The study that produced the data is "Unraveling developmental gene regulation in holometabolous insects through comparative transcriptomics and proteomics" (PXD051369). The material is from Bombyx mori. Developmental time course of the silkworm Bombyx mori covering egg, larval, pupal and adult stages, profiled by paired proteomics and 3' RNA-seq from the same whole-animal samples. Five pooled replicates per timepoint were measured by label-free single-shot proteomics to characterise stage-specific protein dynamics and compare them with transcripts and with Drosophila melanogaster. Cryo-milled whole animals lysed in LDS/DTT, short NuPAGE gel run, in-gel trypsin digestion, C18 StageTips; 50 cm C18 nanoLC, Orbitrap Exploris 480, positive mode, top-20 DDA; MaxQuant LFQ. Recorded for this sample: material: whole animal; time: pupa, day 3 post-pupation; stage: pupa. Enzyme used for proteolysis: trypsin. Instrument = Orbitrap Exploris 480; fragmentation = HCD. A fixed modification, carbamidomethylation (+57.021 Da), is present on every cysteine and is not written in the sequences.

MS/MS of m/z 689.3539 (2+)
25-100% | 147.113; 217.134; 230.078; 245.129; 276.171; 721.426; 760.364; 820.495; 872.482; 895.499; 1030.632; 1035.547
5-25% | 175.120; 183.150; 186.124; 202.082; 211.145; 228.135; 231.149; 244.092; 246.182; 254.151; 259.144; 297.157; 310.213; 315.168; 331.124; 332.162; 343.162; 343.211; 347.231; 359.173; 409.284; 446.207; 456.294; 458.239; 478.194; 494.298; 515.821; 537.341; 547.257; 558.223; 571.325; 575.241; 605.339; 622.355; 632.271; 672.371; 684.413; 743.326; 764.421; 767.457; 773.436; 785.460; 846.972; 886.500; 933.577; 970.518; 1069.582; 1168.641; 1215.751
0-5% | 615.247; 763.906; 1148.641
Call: NDIYSLTDIPAR
Confidence in the match: 99%
Modifications: none
Formula: C60H96N16O21
Theoretical neutral mass: 1376.6936 Da
Matched intensity: 22%
Peak assignments:
- 1035.547: y(9)
- 230.078: b(2)
- 872.482: y(8)
- 575.241: b(5)-H2O
- 456.294: y(4)
- 343.162: b(3)
- 202.082: a(2)
- 672.371: y(6)
- 785.460: y(7)
- 343.211: y(3)
- 175.120: y(1)
- 571.325: y(5)
- 315.168: a(3)
- 1148.641: y(10)
Probably co-isolated: FKPFSNEGKPLVVQFTVK/3 at m/z 689.06, with y(1) 147.113, y(2) 246.182, b(2) 276.171, y(3) 347.231, y(4) 494.298, y(5) 622.355, y(6) 721.426, y(7) 820.495, y(8) 933.577, y(9) 1030.632, y(11) 1215.751